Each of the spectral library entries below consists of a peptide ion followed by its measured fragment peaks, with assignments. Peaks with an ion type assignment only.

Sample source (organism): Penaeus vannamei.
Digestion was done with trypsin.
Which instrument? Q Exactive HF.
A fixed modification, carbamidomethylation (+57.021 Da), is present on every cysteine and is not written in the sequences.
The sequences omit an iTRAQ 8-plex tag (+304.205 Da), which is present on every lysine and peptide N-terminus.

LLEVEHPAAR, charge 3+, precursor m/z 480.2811
102.055 16 imm E
110.072 100 imm H
175.119 27 y1
207.625 6 y4 2+
276.157 7 y5 2+
397.218 9 y4-NH3
414.246 76 y4
418.294 44 b1
531.379 17 b2
551.304 19 y5
660.422 35 b3
680.348 10 y6
759.493 8 b4
888.533 11 b5
Est. probability: 99%

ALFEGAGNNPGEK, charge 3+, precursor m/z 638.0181
102.055 10 imm E
284.124 10 internal PGE
305.210 39 intact tag
367.719 40 y4 2+
376.245 44 b1
451.316 100 y1
489.332 37 b2
580.358 16 y2
608.401 7 a3
619.367 7 y3-H2O
636.405 20 b3
716.422 6 y4-H2O
734.434 44 y4
747.429 14 b4-H2O
765.441 18 b4
822.468 19 b5
893.504 13 b6
950.521 9 b7
1064.564 8 b8
1178.611 8 b9
Est. probability: 99%

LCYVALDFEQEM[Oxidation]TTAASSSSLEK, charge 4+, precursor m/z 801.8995
102.056 7 imm E
133.043 6 imm C(cam)
136.076 54 imm Y
157.134 6 internal AL-CO
173.128 15 internal SL-CO
185.128 8 internal AL
201.123 12 internal SL
229.118 10 internal LD
235.107 10 internal DF-CO
240.098 11 internal EQ-H2O
258.108 12 internal EQ
263.103 9 internal DF
277.084 7 internal EM[Oxidation]
277.118 11 internal FE
300.155 17 internal ALD
305.209 22 intact tag
392.146 6 internal DFE
418.294 40 b1
451.316 100 y1
562.350 22 y2-H2O
578.326 34 b2
580.359 98 y2
693.442 31 y3
713.399 9 a3
741.388 57 b3
780.475 27 y4
812.464 6 a4
840.457 61 b4
867.509 18 y5
911.496 71 b5
1023.566 6 y7-H2O
1024.577 25 b6
1041.574 19 y7
1139.604 50 b7
1183.643 7 y9
1286.673 16 b8
Est. probability: 99%

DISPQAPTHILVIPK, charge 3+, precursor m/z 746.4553
110.071 62 imm H
223.155 3 internal HI-CO
226.118 7 internal PQ
239.113 5 internal TH
251.149 6 internal HI
297.156 4 internal PQA
318.155 3 internal PTH-H2O
336.165 5 internal PTH
420.237 26 b1
449.248 4 internal PTHI
451.314 29 y1
533.321 10 b2
548.368 100 y2
562.331 5 internal PTHIL
602.340 5 b3-H2O
617.329 20 b9-H2O 2+
620.355 23 b3
626.334 49 b9 2+
661.457 15 y3
682.876 36 b10 2+
739.418 30 b11 2+
760.524 9 y4
788.954 11 b12 2+
845.469 15 b5
873.606 14 y5
888.506 4 a6
916.503 30 b6
986.691 4 y6
1096.604 8 b8-H2O
1097.584 5 b8-NH3
1114.600 19 b8
Est. probability: 99%